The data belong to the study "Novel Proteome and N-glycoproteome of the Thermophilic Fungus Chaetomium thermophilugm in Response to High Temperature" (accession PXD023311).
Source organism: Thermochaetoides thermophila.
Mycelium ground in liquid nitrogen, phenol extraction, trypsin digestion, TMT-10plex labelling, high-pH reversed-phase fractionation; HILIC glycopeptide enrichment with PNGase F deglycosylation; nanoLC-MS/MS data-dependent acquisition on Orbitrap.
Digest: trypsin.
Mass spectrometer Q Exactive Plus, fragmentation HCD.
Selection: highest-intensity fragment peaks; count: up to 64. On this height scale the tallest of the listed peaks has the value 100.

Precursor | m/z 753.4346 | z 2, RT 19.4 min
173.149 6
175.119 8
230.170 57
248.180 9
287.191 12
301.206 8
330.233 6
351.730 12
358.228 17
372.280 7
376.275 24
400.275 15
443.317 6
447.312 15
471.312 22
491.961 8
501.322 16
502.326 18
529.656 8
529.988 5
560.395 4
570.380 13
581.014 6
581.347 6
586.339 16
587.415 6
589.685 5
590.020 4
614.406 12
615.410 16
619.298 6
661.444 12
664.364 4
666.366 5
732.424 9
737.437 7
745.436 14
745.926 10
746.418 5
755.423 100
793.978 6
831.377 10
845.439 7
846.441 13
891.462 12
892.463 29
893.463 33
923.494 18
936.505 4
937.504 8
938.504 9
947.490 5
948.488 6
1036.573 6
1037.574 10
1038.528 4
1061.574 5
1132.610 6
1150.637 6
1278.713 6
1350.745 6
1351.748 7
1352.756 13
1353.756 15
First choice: [TMT6plex]-GAIVC[Carbamidomethyl]DTIAK[TMT6plex] [90%]
Modified residues: a TMT 6/10/11-plex tag on the N-terminus, carbamidomethylation on C5 and a TMT 6/10/11-plex tag on K10 | Calculated monoisotopic mass: 1504.8689 Da | Error: -9.5 ppm | Share of listed intensity explained: 25% | Backbone bonds with an ion: 8 of 9 | Protein: catechol O-methyltransferase (CTHT_0037350, G0S7X6) | Protein positions: 72-81 | Protein's organism: Chaetomium thermophilum | Order not fixed by the main ion series: C5-D6
Ions assigned:
230.17,cleaved tag
376.28,y1
471.31,b3
358.23,b2
447.31,y2
570.38,b4
661.44,y4
287.19,b1
845.44,b6
330.23,a2
443.32,a3
560.40,y3
936.51,y6